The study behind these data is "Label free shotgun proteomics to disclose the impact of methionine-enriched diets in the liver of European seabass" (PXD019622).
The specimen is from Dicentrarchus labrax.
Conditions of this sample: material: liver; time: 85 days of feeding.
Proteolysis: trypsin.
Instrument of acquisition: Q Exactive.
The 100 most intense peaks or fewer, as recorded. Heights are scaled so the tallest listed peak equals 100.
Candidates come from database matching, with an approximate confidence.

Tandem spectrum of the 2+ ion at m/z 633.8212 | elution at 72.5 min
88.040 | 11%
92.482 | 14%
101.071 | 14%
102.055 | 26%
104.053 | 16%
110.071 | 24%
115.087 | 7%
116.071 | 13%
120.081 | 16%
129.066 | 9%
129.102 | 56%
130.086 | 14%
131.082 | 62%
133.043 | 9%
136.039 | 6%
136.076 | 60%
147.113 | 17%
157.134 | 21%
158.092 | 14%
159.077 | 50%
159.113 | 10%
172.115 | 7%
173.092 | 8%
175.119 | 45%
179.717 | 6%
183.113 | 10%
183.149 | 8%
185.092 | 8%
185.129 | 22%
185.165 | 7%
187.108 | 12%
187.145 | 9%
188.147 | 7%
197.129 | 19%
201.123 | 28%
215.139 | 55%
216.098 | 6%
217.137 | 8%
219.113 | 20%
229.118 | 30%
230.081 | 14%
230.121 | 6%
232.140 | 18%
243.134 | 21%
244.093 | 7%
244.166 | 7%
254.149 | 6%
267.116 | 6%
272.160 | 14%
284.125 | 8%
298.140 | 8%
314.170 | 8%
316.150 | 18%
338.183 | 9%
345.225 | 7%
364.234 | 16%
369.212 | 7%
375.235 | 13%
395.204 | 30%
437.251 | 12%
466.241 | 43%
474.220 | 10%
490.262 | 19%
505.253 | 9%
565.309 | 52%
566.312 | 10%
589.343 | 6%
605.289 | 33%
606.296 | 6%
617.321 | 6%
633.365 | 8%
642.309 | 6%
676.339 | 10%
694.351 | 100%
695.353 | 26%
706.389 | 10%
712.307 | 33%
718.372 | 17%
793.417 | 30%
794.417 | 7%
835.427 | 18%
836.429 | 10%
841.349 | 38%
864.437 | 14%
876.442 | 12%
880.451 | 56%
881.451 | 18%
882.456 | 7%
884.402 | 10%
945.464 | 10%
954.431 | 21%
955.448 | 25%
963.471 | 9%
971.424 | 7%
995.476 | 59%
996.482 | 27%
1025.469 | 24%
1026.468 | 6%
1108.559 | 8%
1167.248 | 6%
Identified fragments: Imm-D = 88.040, Imm-E = 102.055, a2+ = 131.082, Imm-Y = 136.076, y1-NH3+ = 158.092, b2+ = 159.077, y1+ = 175.119, y2+ = 232.140, a3+ = 244.166, b3-H2O+ = 254.149, b3+ = 272.160, int LDS-H2O = 298.140, int LDS = 316.150, y3+ = 395.204, y4+ = 466.241, b5+ = 474.220, y5+ = 565.309, y5+ iso1 = 566.312, y6-H2O+ = 676.339, y6+ = 694.351, y6+ iso1 = 695.353, y7+ = 793.417, y7+ iso1 = 794.417, y8+ = 880.451, y8+ iso1 = 881.451, y8+ iso2 = 882.456, y9+ = 995.476, y9+ iso1 = 996.482, y10+ = 1108.559
Call: SALDSVEVAYGR
Est. probability: 0.99
Other candidates: none
Precursor mass error: +2.1 ppm
Likely co-fragmented peptide: ILHVEGGEVSGTIDDSIR [z=3] - b3+ = 364.234, y3+ = 375.235, y4+ = 490.262, y5+ = 605.289, b7+ = 706.389, y6+ = 718.372, b8+ = 835.427, y8+ = 876.442, y9+ = 963.471